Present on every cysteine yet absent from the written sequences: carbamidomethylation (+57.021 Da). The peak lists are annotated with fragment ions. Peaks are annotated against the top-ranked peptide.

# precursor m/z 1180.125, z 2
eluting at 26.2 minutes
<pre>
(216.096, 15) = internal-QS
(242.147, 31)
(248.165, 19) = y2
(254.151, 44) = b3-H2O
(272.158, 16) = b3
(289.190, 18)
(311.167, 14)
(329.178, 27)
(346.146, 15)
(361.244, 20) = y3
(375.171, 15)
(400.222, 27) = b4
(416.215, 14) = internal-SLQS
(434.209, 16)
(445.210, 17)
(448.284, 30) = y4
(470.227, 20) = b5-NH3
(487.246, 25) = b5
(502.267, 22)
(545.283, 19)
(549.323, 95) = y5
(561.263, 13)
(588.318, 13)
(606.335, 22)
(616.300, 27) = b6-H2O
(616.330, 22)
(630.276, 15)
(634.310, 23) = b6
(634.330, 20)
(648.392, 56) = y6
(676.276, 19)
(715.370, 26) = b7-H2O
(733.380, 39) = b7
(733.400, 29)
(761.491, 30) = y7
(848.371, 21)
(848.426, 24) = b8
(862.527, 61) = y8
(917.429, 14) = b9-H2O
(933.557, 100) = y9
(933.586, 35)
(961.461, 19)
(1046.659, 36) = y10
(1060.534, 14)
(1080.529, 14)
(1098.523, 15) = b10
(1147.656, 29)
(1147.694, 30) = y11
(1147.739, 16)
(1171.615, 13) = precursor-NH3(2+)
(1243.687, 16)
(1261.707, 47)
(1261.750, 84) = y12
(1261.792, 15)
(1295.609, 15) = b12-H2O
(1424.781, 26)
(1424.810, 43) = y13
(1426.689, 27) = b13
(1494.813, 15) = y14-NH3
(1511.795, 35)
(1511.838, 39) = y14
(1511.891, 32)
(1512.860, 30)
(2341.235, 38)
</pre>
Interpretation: ASLQSFVDSYNTLATLVTSLTK
Conf.: 99%
Formula: C105H171N25O36 | Calculated monoisotopic mass: 2358.2319 Da | Matched intensity: 59% | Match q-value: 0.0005 | Order not shown by the fragments: A1-L3, T21-K22

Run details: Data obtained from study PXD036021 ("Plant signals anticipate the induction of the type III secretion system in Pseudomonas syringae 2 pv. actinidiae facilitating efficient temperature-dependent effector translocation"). Species: Pseudomonas syringae. The sample: material: culture supernatant (secretome); medium: hrp-inducing minimal medium (HIM). Proteins were digested with trypsin. Measurements were performed with TripleTOF 5600 as the instrument.